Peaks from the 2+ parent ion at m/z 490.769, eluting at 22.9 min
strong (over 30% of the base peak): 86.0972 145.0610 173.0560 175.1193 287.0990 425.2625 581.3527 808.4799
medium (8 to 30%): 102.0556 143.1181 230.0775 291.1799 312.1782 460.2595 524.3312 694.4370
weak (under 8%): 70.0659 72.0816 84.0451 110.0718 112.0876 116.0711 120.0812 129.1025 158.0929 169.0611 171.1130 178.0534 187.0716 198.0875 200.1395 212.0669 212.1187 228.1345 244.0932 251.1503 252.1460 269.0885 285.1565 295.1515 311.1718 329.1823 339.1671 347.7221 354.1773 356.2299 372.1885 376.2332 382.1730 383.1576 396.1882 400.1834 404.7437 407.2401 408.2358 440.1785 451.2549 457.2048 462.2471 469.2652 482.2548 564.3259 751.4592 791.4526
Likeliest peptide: [Carbamyl]-EGGIGVIHR
Assignment confidence: 90%
Monoisotopic mass: 979.5199 Da; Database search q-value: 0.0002; Neutral mass: 979.523 Da
Matched peaks: 581.3527 -> y5; 287.0990 -> b3; 86.0972 -> L/I immonium; 173.0560 -> b1; 808.4799 -> y8; 425.2625 -> y3; 145.0610 -> a1; 175.1193 -> y1; 102.0556 -> E immonium; 230.0775 -> b2; 312.1782 -> y2; 524.3312 -> y4; 291.1799 -> y5²⁺; 143.1181 -> internal-GI-CO; 694.4370 -> y6; 751.4592 -> y7; 84.0451 -> E-H2O immonium; 404.7437 -> y8²⁺; 347.7221 -> y6²⁺; 457.2048 -> b5; 400.1834 -> b4; 564.3259 -> y5-NH3; 372.1885 -> a4; 110.0718 -> H immonium; 269.0885 -> b3-H2O; 295.1515 -> y2-NH3; 72.0816 -> V immonium; 376.2332 -> y7²⁺; 212.0669 -> b2-H2O; 285.1565 -> internal-GGIG; 171.1130 -> internal-GI; 408.2358 -> y3-NH3; 228.1345 -> internal-GGI; 791.4526 -> y8-NH3; 407.2401 -> internal-GVIH; 482.2548 -> precursor-NH3²⁺; 112.0876 -> R-NH3 immonium; 158.0929 -> y1-NH3; 382.1730 -> b4-H2O; 251.1503 -> internal-IH

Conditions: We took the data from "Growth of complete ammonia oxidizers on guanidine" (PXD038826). Sample from Candidatus Nitrospira inopinata. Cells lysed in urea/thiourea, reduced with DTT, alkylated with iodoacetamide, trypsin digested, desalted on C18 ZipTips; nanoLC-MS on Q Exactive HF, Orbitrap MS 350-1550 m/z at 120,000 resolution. Digestion of the proteins employed trypsin. MS/MS on Q Exactive HF, fragmentation by HCD.